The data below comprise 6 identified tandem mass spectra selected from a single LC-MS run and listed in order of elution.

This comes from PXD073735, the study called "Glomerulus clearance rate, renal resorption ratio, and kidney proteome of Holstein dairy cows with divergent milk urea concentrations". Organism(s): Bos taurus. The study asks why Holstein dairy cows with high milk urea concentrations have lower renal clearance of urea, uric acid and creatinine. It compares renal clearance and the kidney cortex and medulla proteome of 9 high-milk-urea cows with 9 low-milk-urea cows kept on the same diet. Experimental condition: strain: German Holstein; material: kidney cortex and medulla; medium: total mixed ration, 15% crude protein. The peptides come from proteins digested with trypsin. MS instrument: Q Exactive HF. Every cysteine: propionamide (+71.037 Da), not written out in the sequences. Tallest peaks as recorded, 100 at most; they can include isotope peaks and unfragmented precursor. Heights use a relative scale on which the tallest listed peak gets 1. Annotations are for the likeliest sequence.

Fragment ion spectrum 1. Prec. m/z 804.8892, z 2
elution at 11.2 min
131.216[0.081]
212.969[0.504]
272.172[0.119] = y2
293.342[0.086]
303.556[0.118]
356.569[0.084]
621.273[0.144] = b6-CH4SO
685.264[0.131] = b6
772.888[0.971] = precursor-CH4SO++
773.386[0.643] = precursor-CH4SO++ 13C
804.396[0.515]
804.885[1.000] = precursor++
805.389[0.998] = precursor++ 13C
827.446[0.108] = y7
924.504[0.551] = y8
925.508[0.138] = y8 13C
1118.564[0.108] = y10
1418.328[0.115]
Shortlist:
1) M[Oxidation]QQSGHPWSGPKPR - highly likely
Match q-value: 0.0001
Organism: Bos taurus
Order not shown by the fragments: M1-S4, G5-H6, W8-K12, P13-R14

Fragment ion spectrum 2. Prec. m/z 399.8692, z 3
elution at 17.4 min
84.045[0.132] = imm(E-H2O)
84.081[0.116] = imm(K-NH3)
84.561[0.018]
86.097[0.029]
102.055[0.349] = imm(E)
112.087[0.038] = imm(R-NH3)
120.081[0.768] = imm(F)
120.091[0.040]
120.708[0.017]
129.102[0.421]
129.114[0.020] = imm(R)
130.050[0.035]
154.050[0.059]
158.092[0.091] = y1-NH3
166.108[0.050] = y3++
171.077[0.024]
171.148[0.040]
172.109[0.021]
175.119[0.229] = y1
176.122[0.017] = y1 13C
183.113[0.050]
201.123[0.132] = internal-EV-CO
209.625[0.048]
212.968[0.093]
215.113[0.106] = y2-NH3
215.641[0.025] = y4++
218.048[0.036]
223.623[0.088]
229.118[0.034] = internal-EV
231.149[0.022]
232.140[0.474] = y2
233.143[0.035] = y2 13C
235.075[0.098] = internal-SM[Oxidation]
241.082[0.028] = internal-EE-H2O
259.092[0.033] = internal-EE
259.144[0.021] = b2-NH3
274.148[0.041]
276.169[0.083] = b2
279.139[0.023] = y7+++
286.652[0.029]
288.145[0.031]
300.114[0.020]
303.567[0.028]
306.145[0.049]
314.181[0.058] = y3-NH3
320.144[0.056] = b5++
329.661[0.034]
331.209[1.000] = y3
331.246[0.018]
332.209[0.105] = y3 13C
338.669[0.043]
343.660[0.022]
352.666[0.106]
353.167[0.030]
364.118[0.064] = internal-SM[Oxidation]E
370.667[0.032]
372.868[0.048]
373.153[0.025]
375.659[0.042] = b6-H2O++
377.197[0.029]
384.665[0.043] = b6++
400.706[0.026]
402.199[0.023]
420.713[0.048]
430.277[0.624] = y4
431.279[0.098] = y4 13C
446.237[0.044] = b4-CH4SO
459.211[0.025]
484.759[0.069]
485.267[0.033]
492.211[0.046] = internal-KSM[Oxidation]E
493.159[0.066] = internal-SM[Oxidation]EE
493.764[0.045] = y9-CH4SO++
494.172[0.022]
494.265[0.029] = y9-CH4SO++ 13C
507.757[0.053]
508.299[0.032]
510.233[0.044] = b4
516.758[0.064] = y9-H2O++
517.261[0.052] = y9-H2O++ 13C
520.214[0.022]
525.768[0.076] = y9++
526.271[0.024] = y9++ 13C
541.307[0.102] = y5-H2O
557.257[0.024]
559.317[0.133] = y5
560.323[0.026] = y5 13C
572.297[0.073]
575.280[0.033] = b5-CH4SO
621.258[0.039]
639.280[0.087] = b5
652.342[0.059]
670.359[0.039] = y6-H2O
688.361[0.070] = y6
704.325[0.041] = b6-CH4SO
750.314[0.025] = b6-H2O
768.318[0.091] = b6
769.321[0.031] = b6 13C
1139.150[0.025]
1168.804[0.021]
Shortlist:
1) FKSM[Oxidation]EEVVGR - almost certain
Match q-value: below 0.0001
Organism: Bos taurus
Order not shown by the fragments: none

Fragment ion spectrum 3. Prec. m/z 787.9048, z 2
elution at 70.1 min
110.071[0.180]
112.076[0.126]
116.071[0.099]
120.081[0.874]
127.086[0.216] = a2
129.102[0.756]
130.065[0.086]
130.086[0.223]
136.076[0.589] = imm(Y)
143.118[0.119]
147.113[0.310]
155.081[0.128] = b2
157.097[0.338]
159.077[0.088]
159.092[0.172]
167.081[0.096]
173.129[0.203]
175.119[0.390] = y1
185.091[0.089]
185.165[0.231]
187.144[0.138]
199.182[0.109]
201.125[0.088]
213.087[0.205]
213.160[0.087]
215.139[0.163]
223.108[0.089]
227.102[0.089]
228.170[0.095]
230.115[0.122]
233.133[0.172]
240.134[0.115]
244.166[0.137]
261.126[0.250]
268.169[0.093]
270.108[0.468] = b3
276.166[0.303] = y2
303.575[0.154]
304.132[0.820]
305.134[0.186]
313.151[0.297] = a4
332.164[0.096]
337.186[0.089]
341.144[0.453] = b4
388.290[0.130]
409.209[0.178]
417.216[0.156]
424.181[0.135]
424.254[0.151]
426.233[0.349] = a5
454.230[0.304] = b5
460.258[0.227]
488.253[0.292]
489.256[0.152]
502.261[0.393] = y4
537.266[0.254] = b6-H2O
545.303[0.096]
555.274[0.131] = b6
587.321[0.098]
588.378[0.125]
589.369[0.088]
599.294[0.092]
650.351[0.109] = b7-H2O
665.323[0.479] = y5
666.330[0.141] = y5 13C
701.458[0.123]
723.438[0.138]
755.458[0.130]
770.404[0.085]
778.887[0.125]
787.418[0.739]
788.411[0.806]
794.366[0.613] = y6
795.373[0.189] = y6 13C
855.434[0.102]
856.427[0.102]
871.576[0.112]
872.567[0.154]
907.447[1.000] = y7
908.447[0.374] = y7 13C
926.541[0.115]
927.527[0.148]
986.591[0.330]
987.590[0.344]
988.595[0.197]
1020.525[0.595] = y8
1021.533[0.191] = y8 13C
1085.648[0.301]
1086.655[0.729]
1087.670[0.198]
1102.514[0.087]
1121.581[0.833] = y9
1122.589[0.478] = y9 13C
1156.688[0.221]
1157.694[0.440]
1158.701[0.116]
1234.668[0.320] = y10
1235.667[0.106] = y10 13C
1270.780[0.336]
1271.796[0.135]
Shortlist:
1) GPDALTLLEYPETR - almost certain
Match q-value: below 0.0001
Organism: Bos taurus
Order not shown by the fragments: G1-P2, P11-E12

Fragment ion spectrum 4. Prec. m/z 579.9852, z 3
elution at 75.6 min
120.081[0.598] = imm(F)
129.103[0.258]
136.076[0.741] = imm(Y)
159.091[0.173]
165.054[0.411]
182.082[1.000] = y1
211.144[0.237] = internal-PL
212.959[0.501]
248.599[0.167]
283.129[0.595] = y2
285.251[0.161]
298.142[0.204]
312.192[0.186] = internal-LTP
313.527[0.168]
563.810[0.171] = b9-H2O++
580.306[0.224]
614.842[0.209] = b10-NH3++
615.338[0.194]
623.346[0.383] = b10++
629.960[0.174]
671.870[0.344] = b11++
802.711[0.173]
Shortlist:
1) KEEDRLFILTPLTY - highly likely
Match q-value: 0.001
Organism: Bos taurus
Order not shown by the fragments: K1-T10

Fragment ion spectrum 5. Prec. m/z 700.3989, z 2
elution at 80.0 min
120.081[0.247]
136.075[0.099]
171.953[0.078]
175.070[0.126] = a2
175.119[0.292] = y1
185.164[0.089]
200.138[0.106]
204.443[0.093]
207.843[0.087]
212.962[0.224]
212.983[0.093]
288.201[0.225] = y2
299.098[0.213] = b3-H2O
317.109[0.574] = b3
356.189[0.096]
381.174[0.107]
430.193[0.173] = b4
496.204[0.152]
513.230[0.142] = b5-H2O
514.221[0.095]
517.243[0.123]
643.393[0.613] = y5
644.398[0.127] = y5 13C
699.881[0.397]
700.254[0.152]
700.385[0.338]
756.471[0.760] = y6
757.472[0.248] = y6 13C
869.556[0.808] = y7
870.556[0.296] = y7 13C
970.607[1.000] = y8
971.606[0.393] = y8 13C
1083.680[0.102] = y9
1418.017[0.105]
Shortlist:
1) DSNLTLLNQLLR - almost certain
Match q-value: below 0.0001
Organism: Bos taurus
Order not shown by the fragments: D1-N3, N8-L10

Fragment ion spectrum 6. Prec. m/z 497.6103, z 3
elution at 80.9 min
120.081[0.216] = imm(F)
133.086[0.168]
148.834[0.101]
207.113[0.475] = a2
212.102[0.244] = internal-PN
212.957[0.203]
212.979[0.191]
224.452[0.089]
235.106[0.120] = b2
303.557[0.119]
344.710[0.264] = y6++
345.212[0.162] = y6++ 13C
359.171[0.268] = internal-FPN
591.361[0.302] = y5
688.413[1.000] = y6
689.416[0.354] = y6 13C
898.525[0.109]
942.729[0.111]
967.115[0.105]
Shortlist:
1) SFPNFPIPGVLFR - highly likely
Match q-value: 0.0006
Organism: Bos taurus
Order not shown by the fragments: S1-F2, P3-I7, G9-R13